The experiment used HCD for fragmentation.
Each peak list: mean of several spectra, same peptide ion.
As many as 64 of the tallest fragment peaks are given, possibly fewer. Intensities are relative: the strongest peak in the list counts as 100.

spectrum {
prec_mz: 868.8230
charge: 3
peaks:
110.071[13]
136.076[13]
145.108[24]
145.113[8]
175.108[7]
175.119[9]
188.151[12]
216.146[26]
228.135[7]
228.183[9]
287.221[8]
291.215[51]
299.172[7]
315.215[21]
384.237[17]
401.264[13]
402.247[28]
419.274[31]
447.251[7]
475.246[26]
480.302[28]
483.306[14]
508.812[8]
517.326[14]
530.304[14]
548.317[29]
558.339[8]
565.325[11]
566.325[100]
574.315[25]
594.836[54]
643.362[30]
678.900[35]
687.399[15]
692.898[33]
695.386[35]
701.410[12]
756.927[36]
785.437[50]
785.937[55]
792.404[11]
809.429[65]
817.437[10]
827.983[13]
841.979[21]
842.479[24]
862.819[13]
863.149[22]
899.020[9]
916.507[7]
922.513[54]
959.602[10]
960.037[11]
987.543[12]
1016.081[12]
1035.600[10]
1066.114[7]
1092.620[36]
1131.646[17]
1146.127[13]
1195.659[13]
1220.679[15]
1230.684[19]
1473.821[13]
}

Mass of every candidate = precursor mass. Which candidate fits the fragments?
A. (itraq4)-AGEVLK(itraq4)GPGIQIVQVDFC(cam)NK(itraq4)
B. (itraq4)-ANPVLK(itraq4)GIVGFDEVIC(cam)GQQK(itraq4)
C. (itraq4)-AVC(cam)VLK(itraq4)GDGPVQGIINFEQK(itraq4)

(C)
The counts of b and y ions that match are 2 for A, 3 for B and 27 for C.

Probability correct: 99%
Marked peaks: 291.215 -> y1 +K(itraq4), 419.274 -> y2 +Q, 548.317 -> y3 +E, 695.386 -> y4 +F, 809.429 -> y5 +N, 922.513 -> y6 +I, 1035.600 -> y7 +I, 1092.620 -> y8 +G, 1220.679 -> y9 +Q, 1473.821 -> y12 +GPV, 1016.081 -> y16^2, 216.146 -> b1 +(itraq4)-A, 315.215 -> b2 +V, 475.246 -> b3 +C(cam), 574.315 -> b4 +V, 687.399 -> b5 +L, 959.602 -> b6 +K(itraq4), 480.302 -> b6^2, 508.812 -> b7^2 +G, 1131.646 -> b8 +D, 566.325 -> b8^2, 594.836 -> b9^2 +G, 643.362 -> b10^2 +P, 692.898 -> b11^2 +V, 756.927 -> b12^2 +Q, 785.437 -> b13^2 +G, 841.979 -> b14^2 +I, 401.264 -> y2-H2O, 402.247 -> y2-NH3, 530.304 -> y3-H2O, 792.404 -> y5-NH3, 188.151 -> a1, 287.221 -> a2, 447.251 -> a3, 862.819 -> precursor-H2O^3, 863.149 -> precursor-NH3^3, 228.135 -> internal-VQ, 299.172 -> internal-QGI, 558.339 -> internal-LK(itraq4)GD, 145.108 -> whole tag, 785.937 -> b13^2 13C, 842.479 -> b14^2 13C